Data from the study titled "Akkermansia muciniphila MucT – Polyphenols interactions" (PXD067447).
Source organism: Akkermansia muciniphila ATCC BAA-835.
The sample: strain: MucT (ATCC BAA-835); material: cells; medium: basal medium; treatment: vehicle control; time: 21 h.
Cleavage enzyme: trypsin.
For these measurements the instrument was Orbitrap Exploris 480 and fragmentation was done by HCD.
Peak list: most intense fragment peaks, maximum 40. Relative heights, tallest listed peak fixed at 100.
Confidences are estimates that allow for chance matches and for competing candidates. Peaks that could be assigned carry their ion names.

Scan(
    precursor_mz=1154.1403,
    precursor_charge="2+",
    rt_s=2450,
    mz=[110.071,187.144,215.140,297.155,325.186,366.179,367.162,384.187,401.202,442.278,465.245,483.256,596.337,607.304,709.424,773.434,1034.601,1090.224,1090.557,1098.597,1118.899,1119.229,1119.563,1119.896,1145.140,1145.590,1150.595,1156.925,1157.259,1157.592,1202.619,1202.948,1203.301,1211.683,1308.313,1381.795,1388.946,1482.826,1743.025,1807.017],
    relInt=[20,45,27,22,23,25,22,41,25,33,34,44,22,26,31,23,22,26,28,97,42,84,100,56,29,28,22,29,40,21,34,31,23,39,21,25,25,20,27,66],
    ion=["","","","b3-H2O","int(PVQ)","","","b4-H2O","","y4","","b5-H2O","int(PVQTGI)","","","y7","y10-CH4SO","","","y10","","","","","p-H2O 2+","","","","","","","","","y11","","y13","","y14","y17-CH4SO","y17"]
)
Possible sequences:
  QSVSVPVQTGILPIDAM[+15.9949]IPIGR [highly likely]
Matched intensity: 38%
Bond coverage: 7 of 21
From protein: ATP synthase subunit alpha (atpA, B2UNX6)
Residues: 136-157